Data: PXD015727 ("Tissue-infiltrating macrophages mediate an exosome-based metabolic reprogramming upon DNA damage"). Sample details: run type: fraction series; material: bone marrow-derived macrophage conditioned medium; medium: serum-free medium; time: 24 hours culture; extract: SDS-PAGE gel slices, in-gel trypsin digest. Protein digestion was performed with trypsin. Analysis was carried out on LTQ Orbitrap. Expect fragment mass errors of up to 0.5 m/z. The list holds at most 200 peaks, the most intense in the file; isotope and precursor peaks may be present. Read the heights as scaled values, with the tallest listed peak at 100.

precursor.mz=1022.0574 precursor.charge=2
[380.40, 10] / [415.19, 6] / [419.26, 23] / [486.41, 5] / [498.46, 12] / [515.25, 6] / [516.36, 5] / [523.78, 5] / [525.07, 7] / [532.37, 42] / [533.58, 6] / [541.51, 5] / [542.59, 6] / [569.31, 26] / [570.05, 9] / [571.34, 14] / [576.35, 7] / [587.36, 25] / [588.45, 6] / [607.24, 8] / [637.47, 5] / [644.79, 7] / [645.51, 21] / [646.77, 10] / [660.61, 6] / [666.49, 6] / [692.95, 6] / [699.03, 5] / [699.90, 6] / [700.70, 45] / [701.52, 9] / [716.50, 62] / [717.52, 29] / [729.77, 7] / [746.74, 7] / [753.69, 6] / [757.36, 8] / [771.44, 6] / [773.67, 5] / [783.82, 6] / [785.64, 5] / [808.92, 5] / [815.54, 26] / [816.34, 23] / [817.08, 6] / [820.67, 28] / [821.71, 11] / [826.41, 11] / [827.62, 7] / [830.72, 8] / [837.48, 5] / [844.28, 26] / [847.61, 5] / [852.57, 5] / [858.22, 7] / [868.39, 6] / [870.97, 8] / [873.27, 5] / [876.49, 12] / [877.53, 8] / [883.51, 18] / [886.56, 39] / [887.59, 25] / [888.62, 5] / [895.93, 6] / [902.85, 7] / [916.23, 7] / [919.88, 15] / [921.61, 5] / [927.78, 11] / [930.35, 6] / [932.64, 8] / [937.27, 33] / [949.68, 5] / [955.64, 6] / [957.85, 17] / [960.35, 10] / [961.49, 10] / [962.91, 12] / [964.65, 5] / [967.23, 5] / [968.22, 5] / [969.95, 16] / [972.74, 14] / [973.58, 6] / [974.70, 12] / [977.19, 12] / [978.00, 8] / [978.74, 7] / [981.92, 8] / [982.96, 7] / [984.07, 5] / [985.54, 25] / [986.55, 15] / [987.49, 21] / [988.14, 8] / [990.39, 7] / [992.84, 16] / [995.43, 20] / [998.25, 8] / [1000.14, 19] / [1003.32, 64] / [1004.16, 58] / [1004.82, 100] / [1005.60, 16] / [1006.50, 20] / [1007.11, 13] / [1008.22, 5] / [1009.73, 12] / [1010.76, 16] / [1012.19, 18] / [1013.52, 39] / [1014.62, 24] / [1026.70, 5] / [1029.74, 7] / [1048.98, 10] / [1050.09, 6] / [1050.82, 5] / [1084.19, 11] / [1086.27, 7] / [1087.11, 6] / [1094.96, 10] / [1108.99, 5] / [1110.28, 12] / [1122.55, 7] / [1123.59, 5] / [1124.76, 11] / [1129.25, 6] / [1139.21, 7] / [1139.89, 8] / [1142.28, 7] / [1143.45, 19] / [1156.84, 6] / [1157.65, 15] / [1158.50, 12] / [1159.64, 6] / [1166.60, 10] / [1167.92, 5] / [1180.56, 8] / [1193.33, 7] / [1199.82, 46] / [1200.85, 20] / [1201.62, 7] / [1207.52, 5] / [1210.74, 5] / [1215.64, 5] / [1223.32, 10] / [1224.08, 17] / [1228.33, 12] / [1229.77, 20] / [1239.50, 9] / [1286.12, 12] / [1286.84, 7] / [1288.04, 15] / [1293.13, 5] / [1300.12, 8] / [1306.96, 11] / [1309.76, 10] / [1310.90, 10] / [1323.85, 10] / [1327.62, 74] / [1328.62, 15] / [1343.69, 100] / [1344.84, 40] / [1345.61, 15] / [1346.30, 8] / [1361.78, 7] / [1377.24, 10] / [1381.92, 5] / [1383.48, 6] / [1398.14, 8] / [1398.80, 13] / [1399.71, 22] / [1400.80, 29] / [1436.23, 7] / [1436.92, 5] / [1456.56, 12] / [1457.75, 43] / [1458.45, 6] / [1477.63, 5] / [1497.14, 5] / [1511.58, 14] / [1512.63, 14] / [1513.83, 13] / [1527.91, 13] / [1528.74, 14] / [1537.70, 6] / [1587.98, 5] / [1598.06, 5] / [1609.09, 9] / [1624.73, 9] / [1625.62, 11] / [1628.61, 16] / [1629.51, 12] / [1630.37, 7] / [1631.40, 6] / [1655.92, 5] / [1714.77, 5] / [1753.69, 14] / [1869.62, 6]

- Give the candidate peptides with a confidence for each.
  (cam)-LPFTALGSGQGAAVALLEDR
Estimated probability: 90%

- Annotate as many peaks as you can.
    419.26 y(3)+
  516.36 b(4)+
  532.37 y(4)+
  569.31 b(5)-H2O+
  587.36 b(5)+
  588.45 b(5)+ M+1
  645.51 y(5)+
  716.50 y(6)+
  717.52 y(6)+ M+1
  757.36 b(7)+
  815.54 y(7)+
  883.51 b(9)-H2O+
  886.56 y(8)+
  887.59 y(8)+ M+1
  937.27 y(19)++
  1013.52 prec-H2O++
  1014.62 y(10)+
  1029.74 b(10)+
  1157.65 b(12)+
  1158.50 b(12)+ M+1
  1199.82 y(12)+
  1200.85 y(12)+ M+1
  1210.74 b(13)-H2O+
  1309.76 b(14)-H2O+
  1310.90 b(14)-H2O+ M+1
  1327.62 b(14)+
  1328.62 b(14)+ M+1
  1343.69 y(14)+
  1344.84 y(14)+ M+1
  1398.80 b(15)+
  1527.91 y(16)+
  1528.74 y(16)+ M+1

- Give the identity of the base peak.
  That peak, m/z 1343.69, is y(14)+: the last 14 residues (GSGQGAAVALLEDR), charge 1+.